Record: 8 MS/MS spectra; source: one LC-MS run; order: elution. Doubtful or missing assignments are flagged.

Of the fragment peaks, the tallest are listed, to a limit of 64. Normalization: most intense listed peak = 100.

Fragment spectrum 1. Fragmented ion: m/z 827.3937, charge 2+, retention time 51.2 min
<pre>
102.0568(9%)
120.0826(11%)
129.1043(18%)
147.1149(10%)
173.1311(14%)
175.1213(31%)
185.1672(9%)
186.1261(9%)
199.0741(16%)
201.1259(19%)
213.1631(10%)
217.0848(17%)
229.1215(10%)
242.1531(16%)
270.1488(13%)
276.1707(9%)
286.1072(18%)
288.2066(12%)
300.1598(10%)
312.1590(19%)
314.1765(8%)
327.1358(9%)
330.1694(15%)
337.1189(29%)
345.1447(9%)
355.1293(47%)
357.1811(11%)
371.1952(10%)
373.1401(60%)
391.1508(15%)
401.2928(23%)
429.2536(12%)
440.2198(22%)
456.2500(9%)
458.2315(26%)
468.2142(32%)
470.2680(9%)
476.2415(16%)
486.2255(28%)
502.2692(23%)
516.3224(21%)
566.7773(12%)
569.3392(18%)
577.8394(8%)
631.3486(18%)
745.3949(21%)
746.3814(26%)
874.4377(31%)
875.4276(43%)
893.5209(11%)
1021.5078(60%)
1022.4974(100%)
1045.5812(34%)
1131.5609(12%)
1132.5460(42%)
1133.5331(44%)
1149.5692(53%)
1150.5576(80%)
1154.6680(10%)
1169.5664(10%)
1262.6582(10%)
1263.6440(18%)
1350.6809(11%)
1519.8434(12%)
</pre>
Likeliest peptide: ESSSIQFEN(deam)DDLLR
Probability correct: 0.90
Next best: none
Modified residues: deamidation on N9; Molecular formula: C69H108N18O29; Share of listed intensity explained: 51%; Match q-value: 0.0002; Residues whose order the peaks leave open: E1-S2
Fragment annotation:
<pre>
102.0568(9%) = a1
120.0826(11%) = Imm-F
129.1043(18%) = n/a
147.1149(10%) = n/a
173.1311(14%) = internal SI-CO
175.1213(31%) = y1
185.1672(9%) = n/a
186.1261(9%) = n/a
199.0741(16%) = b2-H2O
201.1259(19%) = internal SI
213.1631(10%) = n/a
217.0848(17%) = b2
229.1215(10%) = internal DL
242.1531(16%) = internal IQ
270.1488(13%) = n/a
276.1707(9%) = n/a
286.1072(18%) = b3-H2O
288.2066(12%) = y2
300.1598(10%) = n/a
312.1590(19%) = n/a
314.1765(8%) = n/a
327.1358(9%) = n/a
330.1694(15%) = n/a
337.1189(29%) = n/a
345.1447(9%) = n/a
355.1293(47%) = n/a
357.1811(11%) = n/a
371.1952(10%) = n/a
373.1401(60%) = b4-H2O
391.1508(15%) = b4
401.2928(23%) = y3
429.2536(12%) = n/a
440.2198(22%) = n/a
456.2500(9%) = n/a
458.2315(26%) = n/a
468.2142(32%) = n/a
470.2680(9%) = n/a
476.2415(16%) = n/a
486.2255(28%) = b5-H2O
502.2692(23%) = n/a
516.3224(21%) = y4
566.7773(12%) = y9-H2O++
569.3392(18%) = n/a
577.8394(8%) = n/a
631.3486(18%) = y5
745.3949(21%) = n/a
746.3814(26%) = y6
874.4377(31%) = n/a
875.4276(43%) = y7
893.5209(11%) = n/a
1021.5078(60%) = n/a
1022.4974(100%) = y8
1045.5812(34%) = n/a
1131.5609(12%) = n/a
1132.5460(42%) = y9-H2O
1133.5331(44%) = y9-NH3
1149.5692(53%) = n/a
1150.5576(80%) = y9
1154.6680(10%) = n/a
1169.5664(10%) = n/a
1262.6582(10%) = n/a
1263.6440(18%) = y10
1350.6809(11%) = y11
1519.8434(12%) = n/a
</pre>

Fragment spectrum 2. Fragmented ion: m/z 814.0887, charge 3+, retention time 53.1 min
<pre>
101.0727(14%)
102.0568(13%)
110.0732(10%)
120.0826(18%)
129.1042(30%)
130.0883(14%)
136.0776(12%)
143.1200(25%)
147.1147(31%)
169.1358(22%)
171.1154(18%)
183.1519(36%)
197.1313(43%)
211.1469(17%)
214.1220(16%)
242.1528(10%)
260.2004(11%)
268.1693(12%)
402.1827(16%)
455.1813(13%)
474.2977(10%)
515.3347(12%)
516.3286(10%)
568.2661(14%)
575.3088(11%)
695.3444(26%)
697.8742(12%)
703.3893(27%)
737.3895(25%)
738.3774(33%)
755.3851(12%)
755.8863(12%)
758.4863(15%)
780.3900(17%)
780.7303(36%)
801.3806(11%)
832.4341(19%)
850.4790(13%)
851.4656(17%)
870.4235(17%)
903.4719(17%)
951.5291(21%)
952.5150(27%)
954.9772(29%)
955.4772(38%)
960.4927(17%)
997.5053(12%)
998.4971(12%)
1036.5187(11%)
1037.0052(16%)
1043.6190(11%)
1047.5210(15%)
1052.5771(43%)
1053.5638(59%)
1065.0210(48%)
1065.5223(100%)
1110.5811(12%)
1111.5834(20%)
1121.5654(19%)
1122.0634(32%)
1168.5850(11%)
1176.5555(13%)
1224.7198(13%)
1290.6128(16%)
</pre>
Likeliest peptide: VPIGYGINDDSYLVFENNRPR isolated at M+2
Probability correct: 0.85
Next best: none
Modified residues: none; Molecular formula: C109H164N30O34; Share of listed intensity explained: 31%; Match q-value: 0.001; Residues whose order the peaks leave open: V1-P2, G6-D9, S11-R21
Fragment annotation:
<pre>
101.0727(14%) = n/a
102.0568(13%) = Imm-E
110.0732(10%) = n/a
120.0826(18%) = Imm-F
129.1042(30%) = n/a
130.0883(14%) = n/a
136.0776(12%) = Imm-Y
143.1200(25%) = n/a
147.1147(31%) = n/a
169.1358(22%) = a2
171.1154(18%) = n/a
183.1519(36%) = n/a
197.1313(43%) = b2
211.1469(17%) = n/a
214.1220(16%) = n/a
242.1528(10%) = n/a
260.2004(11%) = n/a
268.1693(12%) = n/a
402.1827(16%) = n/a
455.1813(13%) = n/a
474.2977(10%) = n/a
515.3347(12%) = n/a
516.3286(10%) = n/a
568.2661(14%) = n/a
575.3088(11%) = n/a
695.3444(26%) = n/a
697.8742(12%) = y11++
703.3893(27%) = n/a
737.3895(25%) = n/a
738.3774(33%) = n/a
755.3851(12%) = y12++
755.8863(12%) = y12++ iso1
758.4863(15%) = n/a
780.3900(17%) = n/a
780.7303(36%) = n/a
801.3806(11%) = n/a
832.4341(19%) = n/a
850.4790(13%) = n/a
851.4656(17%) = n/a
870.4235(17%) = n/a
903.4719(17%) = n/a
951.5291(21%) = n/a
952.5150(27%) = n/a
954.9772(29%) = y16++
955.4772(38%) = y16++ iso1
960.4927(17%) = n/a
997.5053(12%) = n/a
998.4971(12%) = n/a
1036.5187(11%) = y17++
1037.0052(16%) = n/a
1043.6190(11%) = n/a
1047.5210(15%) = n/a
1052.5771(43%) = n/a
1053.5638(59%) = n/a
1065.0210(48%) = y18++
1065.5223(100%) = y18++ iso1
1110.5811(12%) = n/a
1111.5834(20%) = n/a
1121.5654(19%) = y19++
1122.0634(32%) = y19++ iso1
1168.5850(11%) = n/a
1176.5555(13%) = n/a
1224.7198(13%) = n/a
1290.6128(16%) = n/a
</pre>

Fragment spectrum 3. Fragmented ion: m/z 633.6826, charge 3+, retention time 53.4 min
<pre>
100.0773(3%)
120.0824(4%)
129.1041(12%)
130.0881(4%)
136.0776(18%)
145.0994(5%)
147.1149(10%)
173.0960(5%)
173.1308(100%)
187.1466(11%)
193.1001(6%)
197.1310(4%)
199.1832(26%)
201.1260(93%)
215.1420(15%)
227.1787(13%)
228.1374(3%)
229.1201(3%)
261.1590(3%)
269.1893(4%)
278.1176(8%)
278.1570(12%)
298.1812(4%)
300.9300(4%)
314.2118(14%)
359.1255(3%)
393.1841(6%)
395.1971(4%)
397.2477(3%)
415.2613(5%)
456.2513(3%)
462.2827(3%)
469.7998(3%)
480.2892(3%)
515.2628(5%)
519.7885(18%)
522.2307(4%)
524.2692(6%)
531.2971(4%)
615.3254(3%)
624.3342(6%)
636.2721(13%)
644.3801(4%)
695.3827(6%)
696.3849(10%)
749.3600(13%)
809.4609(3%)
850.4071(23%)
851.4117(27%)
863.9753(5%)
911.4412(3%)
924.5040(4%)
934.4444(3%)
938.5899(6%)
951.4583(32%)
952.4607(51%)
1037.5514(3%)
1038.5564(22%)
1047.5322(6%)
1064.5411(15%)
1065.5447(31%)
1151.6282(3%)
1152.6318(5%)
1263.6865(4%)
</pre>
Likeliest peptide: ATLVNHPELN(deam)C(cam)LYLLK
Probability correct: 0.70
Next best: none
Fragment annotation:
<pre>
100.0773(3%) = n/a
120.0824(4%) = n/a
129.1041(12%) = y1-H2O
130.0881(4%) = y1-NH3
136.0776(18%) = Imm-Y
145.0994(5%) = a2
147.1149(10%) = y1
173.0960(5%) = b2
173.1308(100%) = n/a
187.1466(11%) = y3++
193.1001(6%) = n/a
197.1310(4%) = n/a
199.1832(26%) = n/a
201.1260(93%) = n/a
215.1420(15%) = n/a
227.1787(13%) = n/a
228.1374(3%) = n/a
229.1201(3%) = n/a
261.1590(3%) = n/a
269.1893(4%) = n/a
278.1176(8%) = n/a
278.1570(12%) = n/a
298.1812(4%) = n/a
300.9300(4%) = n/a
314.2118(14%) = n/a
359.1255(3%) = n/a
393.1841(6%) = n/a
395.1971(4%) = n/a
397.2477(3%) = n/a
415.2613(5%) = n/a
456.2513(3%) = n/a
462.2827(3%) = n/a
469.7998(3%) = n/a
480.2892(3%) = n/a
515.2628(5%) = n/a
519.7885(18%) = n/a
522.2307(4%) = n/a
524.2692(6%) = n/a
531.2971(4%) = n/a
615.3254(3%) = n/a
624.3342(6%) = n/a
636.2721(13%) = n/a
644.3801(4%) = n/a
695.3827(6%) = n/a
696.3849(10%) = n/a
749.3600(13%) = n/a
809.4609(3%) = y6
850.4071(23%) = n/a
851.4117(27%) = n/a
863.9753(5%) = y14++
911.4412(3%) = n/a
924.5040(4%) = y7
934.4444(3%) = n/a
938.5899(6%) = n/a
951.4583(32%) = n/a
952.4607(51%) = n/a
1037.5514(3%) = n/a
1038.5564(22%) = n/a
1047.5322(6%) = n/a
1064.5411(15%) = n/a
1065.5447(31%) = n/a
1151.6282(3%) = n/a
1152.6318(5%) = n/a
1263.6865(4%) = y10
</pre>

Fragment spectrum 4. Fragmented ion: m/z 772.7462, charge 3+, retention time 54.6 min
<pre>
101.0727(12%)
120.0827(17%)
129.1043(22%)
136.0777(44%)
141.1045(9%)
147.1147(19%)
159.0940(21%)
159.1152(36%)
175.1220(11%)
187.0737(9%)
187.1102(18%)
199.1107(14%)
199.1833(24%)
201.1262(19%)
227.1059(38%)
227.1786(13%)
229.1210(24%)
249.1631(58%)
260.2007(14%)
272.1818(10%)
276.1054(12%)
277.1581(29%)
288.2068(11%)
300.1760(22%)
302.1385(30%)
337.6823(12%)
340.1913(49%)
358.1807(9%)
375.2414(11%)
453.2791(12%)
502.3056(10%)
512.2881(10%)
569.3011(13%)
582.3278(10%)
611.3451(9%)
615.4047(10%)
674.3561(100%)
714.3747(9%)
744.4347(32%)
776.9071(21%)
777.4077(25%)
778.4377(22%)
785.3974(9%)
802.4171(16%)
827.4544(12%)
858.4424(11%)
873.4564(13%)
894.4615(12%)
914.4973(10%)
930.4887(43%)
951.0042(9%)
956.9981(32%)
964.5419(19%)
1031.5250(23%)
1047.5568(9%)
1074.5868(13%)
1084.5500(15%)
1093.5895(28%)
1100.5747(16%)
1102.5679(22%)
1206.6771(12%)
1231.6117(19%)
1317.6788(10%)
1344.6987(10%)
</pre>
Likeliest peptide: VEEEKVLSWLATGAQPSDTVR isolated at M+1
Probability correct: 0.99
Next best: none
Modified residues: none; Molecular formula: C101H163N27O35; Share of listed intensity explained: 32%; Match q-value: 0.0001; From protein: Small ribosomal subunit protein bS16 (rpsP, A0A2R8A0L3); Species: Carnobacterium divergens; Residues whose order the peaks leave open: V1-E2, E3-V6, P16-D18, T19-V20
Fragment annotation:
<pre>
101.0727(12%) = Imm-Q
120.0827(17%) = n/a
129.1043(22%) = n/a
136.0777(44%) = n/a
141.1045(9%) = n/a
147.1147(19%) = n/a
159.0940(21%) = Imm-W
159.1152(36%) = n/a
175.1220(11%) = y1
187.0737(9%) = n/a
187.1102(18%) = n/a
199.1107(14%) = n/a
199.1833(24%) = n/a
201.1262(19%) = a2
227.1059(38%) = n/a
227.1786(13%) = n/a
229.1210(24%) = b2
249.1631(58%) = n/a
260.2007(14%) = n/a
272.1818(10%) = n/a
276.1054(12%) = n/a
277.1581(29%) = n/a
288.2068(11%) = n/a
300.1760(22%) = n/a
302.1385(30%) = n/a
337.6823(12%) = y6++
340.1913(49%) = n/a
358.1807(9%) = n/a
375.2414(11%) = y3
453.2791(12%) = n/a
502.3056(10%) = n/a
512.2881(10%) = n/a
569.3011(13%) = n/a
582.3278(10%) = n/a
611.3451(9%) = n/a
615.4047(10%) = n/a
674.3561(100%) = y6
714.3747(9%) = b6
744.4347(32%) = n/a
776.9071(21%) = n/a
777.4077(25%) = n/a
778.4377(22%) = n/a
785.3974(9%) = y7-NH3
802.4171(16%) = y7
827.4544(12%) = b7
858.4424(11%) = n/a
873.4564(13%) = y8
894.4615(12%) = n/a
914.4973(10%) = b8
930.4887(43%) = y9
951.0042(9%) = n/a
956.9981(32%) = n/a
964.5419(19%) = n/a
1031.5250(23%) = y10
1047.5568(9%) = n/a
1074.5868(13%) = n/a
1084.5500(15%) = y11-H2O
1093.5895(28%) = n/a
1100.5747(16%) = b9
1102.5679(22%) = y11
1206.6771(12%) = n/a
1231.6117(19%) = n/a
1317.6788(10%) = n/a
1344.6987(10%) = n/a
</pre>

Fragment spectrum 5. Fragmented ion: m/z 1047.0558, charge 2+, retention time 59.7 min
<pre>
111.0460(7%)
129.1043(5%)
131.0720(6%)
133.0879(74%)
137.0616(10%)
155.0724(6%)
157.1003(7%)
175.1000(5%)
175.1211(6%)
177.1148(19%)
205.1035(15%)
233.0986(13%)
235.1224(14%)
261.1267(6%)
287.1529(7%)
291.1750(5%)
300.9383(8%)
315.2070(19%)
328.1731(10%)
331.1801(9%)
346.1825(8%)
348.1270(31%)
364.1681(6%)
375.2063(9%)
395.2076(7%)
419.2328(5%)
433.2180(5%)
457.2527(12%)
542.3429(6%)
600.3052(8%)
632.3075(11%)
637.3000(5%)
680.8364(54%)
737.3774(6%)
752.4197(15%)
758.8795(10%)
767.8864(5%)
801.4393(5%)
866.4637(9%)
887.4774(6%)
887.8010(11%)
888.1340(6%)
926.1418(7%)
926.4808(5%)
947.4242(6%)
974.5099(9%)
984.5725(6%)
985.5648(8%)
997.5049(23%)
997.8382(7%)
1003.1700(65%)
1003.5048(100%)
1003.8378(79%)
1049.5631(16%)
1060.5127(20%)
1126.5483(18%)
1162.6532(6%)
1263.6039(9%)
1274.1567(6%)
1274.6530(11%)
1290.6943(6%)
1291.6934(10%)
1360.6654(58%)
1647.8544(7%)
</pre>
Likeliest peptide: RLEWAAFRQQVSEWER isolated at M+2
Probability correct: 0.35
Next best: none
Fragment annotation:
<pre>
111.0460(7%) = n/a
129.1043(5%) = n/a
131.0720(6%) = n/a
133.0879(74%) = n/a
137.0616(10%) = n/a
155.0724(6%) = n/a
157.1003(7%) = n/a
175.1000(5%) = n/a
175.1211(6%) = y1
177.1148(19%) = n/a
205.1035(15%) = n/a
233.0986(13%) = n/a
235.1224(14%) = n/a
261.1267(6%) = n/a
287.1529(7%) = n/a
291.1750(5%) = n/a
300.9383(8%) = n/a
315.2070(19%) = n/a
328.1731(10%) = n/a
331.1801(9%) = n/a
346.1825(8%) = n/a
348.1270(31%) = n/a
364.1681(6%) = n/a
375.2063(9%) = n/a
395.2076(7%) = n/a
419.2328(5%) = n/a
433.2180(5%) = n/a
457.2527(12%) = n/a
542.3429(6%) = n/a
600.3052(8%) = y9-H2O++
632.3075(11%) = n/a
637.3000(5%) = n/a
680.8364(54%) = n/a
737.3774(6%) = n/a
752.4197(15%) = n/a
758.8795(10%) = n/a
767.8864(5%) = n/a
801.4393(5%) = n/a
866.4637(9%) = n/a
887.4774(6%) = n/a
887.8010(11%) = n/a
888.1340(6%) = n/a
926.1418(7%) = n/a
926.4808(5%) = n/a
947.4242(6%) = n/a
974.5099(9%) = n/a
984.5725(6%) = n/a
985.5648(8%) = n/a
997.5049(23%) = n/a
997.8382(7%) = n/a
1003.1700(65%) = n/a
1003.5048(100%) = n/a
1003.8378(79%) = n/a
1049.5631(16%) = n/a
1060.5127(20%) = n/a
1126.5483(18%) = n/a
1162.6532(6%) = n/a
1263.6039(9%) = n/a
1274.1567(6%) = n/a
1274.6530(11%) = n/a
1290.6943(6%) = n/a
1291.6934(10%) = n/a
1360.6654(58%) = n/a
1647.8544(7%) = n/a
</pre>

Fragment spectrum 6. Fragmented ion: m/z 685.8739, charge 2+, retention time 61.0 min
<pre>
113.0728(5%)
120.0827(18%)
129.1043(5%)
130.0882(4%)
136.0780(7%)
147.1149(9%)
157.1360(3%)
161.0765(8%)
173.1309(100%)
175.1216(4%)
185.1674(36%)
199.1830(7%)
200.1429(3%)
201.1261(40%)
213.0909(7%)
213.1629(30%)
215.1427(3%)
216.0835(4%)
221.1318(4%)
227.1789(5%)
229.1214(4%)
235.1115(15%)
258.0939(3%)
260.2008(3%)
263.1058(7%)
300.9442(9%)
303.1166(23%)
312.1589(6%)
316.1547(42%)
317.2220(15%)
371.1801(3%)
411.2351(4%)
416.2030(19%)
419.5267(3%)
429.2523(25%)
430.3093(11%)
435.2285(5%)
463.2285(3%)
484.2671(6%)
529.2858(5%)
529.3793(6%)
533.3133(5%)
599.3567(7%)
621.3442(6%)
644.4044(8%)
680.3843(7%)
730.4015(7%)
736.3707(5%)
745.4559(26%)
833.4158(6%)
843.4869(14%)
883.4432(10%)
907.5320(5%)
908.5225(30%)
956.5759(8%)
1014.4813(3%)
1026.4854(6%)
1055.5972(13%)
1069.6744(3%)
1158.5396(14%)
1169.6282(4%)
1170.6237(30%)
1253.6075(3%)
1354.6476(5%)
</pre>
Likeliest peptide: SLDFYTN(deam)VLGLK
Probability correct: 0.99
Next best: none
Modified residues: deamidation on N7; Molecular formula: C64H99N13O20; Share of listed intensity explained: 63%; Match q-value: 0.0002; Residues whose order the peaks leave open: S1-L2
Fragment annotation:
<pre>
113.0728(5%) = n/a
120.0827(18%) = Imm-F
129.1043(5%) = y1-H2O
130.0882(4%) = y1-NH3
136.0780(7%) = Imm-Y
147.1149(9%) = y1
157.1360(3%) = n/a
161.0765(8%) = n/a
173.1309(100%) = a2
175.1216(4%) = n/a
185.1674(36%) = internal VL-CO
199.1830(7%) = n/a
200.1429(3%) = n/a
201.1261(40%) = b2
213.0909(7%) = n/a
213.1629(30%) = internal VL
215.1427(3%) = n/a
216.0835(4%) = n/a
221.1318(4%) = n/a
227.1789(5%) = n/a
229.1214(4%) = internal LD
235.1115(15%) = internal DF-CO
258.0939(3%) = n/a
260.2008(3%) = y2
263.1058(7%) = internal DF
300.9442(9%) = n/a
303.1166(23%) = n/a
312.1589(6%) = n/a
316.1547(42%) = b3
317.2220(15%) = y3
371.1801(3%) = n/a
411.2351(4%) = n/a
416.2030(19%) = n/a
419.5267(3%) = n/a
429.2523(25%) = n/a
430.3093(11%) = y4
435.2285(5%) = a4
463.2285(3%) = b4
484.2671(6%) = n/a
529.2858(5%) = n/a
529.3793(6%) = y5
533.3133(5%) = n/a
599.3567(7%) = n/a
621.3442(6%) = n/a
644.4044(8%) = y6
680.3843(7%) = n/a
730.4015(7%) = n/a
736.3707(5%) = n/a
745.4559(26%) = y7
833.4158(6%) = n/a
843.4869(14%) = n/a
883.4432(10%) = n/a
907.5320(5%) = n/a
908.5225(30%) = y8
956.5759(8%) = n/a
1014.4813(3%) = n/a
1026.4854(6%) = n/a
1055.5972(13%) = y9
1069.6744(3%) = n/a
1158.5396(14%) = n/a
1169.6282(4%) = n/a
1170.6237(30%) = y10
1253.6075(3%) = n/a
1354.6476(5%) = n/a
</pre>

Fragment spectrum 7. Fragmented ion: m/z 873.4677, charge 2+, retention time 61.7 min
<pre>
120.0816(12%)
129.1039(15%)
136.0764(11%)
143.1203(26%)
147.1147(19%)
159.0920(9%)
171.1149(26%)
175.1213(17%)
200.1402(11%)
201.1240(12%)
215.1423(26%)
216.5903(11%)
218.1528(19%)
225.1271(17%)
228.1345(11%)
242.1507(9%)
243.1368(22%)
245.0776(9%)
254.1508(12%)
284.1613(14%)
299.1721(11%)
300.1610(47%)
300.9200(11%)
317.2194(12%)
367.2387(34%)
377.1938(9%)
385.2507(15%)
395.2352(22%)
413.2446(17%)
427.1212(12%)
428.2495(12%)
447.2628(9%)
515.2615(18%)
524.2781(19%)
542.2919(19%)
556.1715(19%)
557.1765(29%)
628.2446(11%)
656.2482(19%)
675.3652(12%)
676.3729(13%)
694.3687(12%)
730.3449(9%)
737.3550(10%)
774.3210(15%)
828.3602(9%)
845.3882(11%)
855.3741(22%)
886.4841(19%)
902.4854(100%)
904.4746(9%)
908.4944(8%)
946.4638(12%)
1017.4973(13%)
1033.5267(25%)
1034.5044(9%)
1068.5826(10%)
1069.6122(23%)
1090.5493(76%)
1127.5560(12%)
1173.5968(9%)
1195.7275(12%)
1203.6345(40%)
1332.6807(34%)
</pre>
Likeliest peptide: ELGIELGMPESLVW(ox)R isolated at M+1
Probability correct: 0.95
Next best: none
Modified residues: oxidation on W14; Molecular formula: C78H125N19O24S; Share of listed intensity explained: 49%; From protein: GMP synthase [glutamine-hydrolyzing] (guaA, A0A5F0MV55); Species: Carnobacterium divergens; Residues whose order the peaks leave open: E1-L2, P9-V13
Fragment annotation:
<pre>
120.0816(12%) = n/a
129.1039(15%) = n/a
136.0764(11%) = n/a
143.1203(26%) = internal LG-CO
147.1147(19%) = n/a
159.0920(9%) = Imm-W
171.1149(26%) = internal LG
175.1213(17%) = y1
200.1402(11%) = n/a
201.1240(12%) = internal SL
215.1423(26%) = a2
216.5903(11%) = n/a
218.1528(19%) = n/a
225.1271(17%) = b2-H2O
228.1345(11%) = n/a
242.1507(9%) = n/a
243.1368(22%) = b2
245.0776(9%) = n/a
254.1508(12%) = n/a
284.1613(14%) = n/a
299.1721(11%) = n/a
300.1610(47%) = b3
300.9200(11%) = n/a
317.2194(12%) = n/a
367.2387(34%) = n/a
377.1938(9%) = y2
385.2507(15%) = a4
395.2352(22%) = b4-H2O
413.2446(17%) = b4
427.1212(12%) = n/a
428.2495(12%) = n/a
447.2628(9%) = n/a
515.2615(18%) = n/a
524.2781(19%) = b5-H2O
542.2919(19%) = b5
556.1715(19%) = n/a
557.1765(29%) = n/a
628.2446(11%) = n/a
656.2482(19%) = n/a
675.3652(12%) = n/a
676.3729(13%) = n/a
694.3687(12%) = n/a
730.3449(9%) = n/a
737.3550(10%) = n/a
774.3210(15%) = n/a
828.3602(9%) = n/a
845.3882(11%) = n/a
855.3741(22%) = n/a
886.4841(19%) = n/a
902.4854(100%) = y7
904.4746(9%) = n/a
908.4944(8%) = n/a
946.4638(12%) = n/a
1017.4973(13%) = n/a
1033.5267(25%) = y8
1034.5044(9%) = n/a
1068.5826(10%) = n/a
1069.6122(23%) = n/a
1090.5493(76%) = y9
1127.5560(12%) = n/a
1173.5968(9%) = n/a
1195.7275(12%) = n/a
1203.6345(40%) = y10
1332.6807(34%) = y11
</pre>

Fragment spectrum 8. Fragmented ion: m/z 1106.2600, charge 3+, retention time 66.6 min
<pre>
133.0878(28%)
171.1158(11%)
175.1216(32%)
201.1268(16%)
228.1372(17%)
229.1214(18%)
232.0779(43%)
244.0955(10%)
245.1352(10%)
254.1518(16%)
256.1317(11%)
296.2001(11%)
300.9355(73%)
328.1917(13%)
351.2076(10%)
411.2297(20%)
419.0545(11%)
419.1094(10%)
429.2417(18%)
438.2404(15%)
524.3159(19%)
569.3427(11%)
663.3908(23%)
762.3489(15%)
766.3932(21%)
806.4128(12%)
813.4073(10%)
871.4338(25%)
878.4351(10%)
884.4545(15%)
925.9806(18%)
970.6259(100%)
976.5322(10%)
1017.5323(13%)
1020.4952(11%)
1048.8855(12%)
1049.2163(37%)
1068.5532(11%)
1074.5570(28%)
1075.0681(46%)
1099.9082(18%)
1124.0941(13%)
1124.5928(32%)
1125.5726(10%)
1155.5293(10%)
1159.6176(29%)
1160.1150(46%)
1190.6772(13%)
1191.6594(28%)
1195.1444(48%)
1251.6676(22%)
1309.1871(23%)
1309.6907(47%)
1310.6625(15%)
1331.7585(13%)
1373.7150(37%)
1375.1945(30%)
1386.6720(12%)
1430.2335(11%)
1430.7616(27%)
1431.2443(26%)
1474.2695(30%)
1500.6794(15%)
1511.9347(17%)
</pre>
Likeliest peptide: LGPTSLEDIAAVNALYRPGPMEQIDLFIDR isolated at M+2
Probability correct: 0.90
Next best: none
Modified residues: none; Molecular formula: C148H236N38O46S; Share of listed intensity explained: 43%; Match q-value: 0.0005; Residues whose order the peaks leave open: L1-G2, P3-S5, A14-D25, L26-D29
Fragment annotation:
<pre>
133.0878(28%) = n/a
171.1158(11%) = b2
175.1216(32%) = y1
201.1268(16%) = n/a
228.1372(17%) = n/a
229.1214(18%) = n/a
232.0779(43%) = n/a
244.0955(10%) = n/a
245.1352(10%) = n/a
254.1518(16%) = n/a
256.1317(11%) = internal GPT
296.2001(11%) = n/a
300.9355(73%) = n/a
328.1917(13%) = n/a
351.2076(10%) = b4-H2O
411.2297(20%) = n/a
419.0545(11%) = n/a
419.1094(10%) = n/a
429.2417(18%) = n/a
438.2404(15%) = b5-H2O
524.3159(19%) = n/a
569.3427(11%) = b6
663.3908(23%) = y5
762.3489(15%) = n/a
766.3932(21%) = n/a
806.4128(12%) = n/a
813.4073(10%) = b8
871.4338(25%) = n/a
878.4351(10%) = n/a
884.4545(15%) = b17-NH3++
925.9806(18%) = n/a
970.6259(100%) = n/a
976.5322(10%) = n/a
1017.5323(13%) = y17++
1020.4952(11%) = n/a
1048.8855(12%) = y28+++
1049.2163(37%) = y28+++ iso1
1068.5532(11%) = b11
1074.5570(28%) = y18++
1075.0681(46%) = b21-H2O++
1099.9082(18%) = p-NH3+++
1124.0941(13%) = y19++
1124.5928(32%) = y19++ iso1
1125.5726(10%) = n/a
1155.5293(10%) = n/a
1159.6176(29%) = y20++
1160.1150(46%) = y20++ iso1
1190.6772(13%) = n/a
1191.6594(28%) = n/a
1195.1444(48%) = y21++
1251.6676(22%) = y22++
1309.1871(23%) = y23++
1309.6907(47%) = y23++ iso1
1310.6625(15%) = n/a
1331.7585(13%) = n/a
1373.7150(37%) = y24++
1375.1945(30%) = n/a
1386.6720(12%) = n/a
1430.2335(11%) = y25++
1430.7616(27%) = n/a
1431.2443(26%) = n/a
1474.2695(30%) = n/a
1500.6794(15%) = n/a
1511.9347(17%) = n/a
</pre>

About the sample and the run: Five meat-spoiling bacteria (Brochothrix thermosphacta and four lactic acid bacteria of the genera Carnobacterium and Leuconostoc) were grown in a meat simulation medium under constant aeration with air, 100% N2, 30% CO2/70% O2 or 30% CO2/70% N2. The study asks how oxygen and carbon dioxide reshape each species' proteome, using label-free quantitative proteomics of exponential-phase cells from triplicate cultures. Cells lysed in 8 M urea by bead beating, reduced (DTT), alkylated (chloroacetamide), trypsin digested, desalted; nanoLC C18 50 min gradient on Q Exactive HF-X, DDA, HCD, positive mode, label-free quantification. Recorded for this sample: material: bacterial cells; medium: meat simulation medium; time: exponential growth phase. The proteins underwent trypsin digestion. Fragment spectra were generated by HCD and measured on Q Exactive HF-X.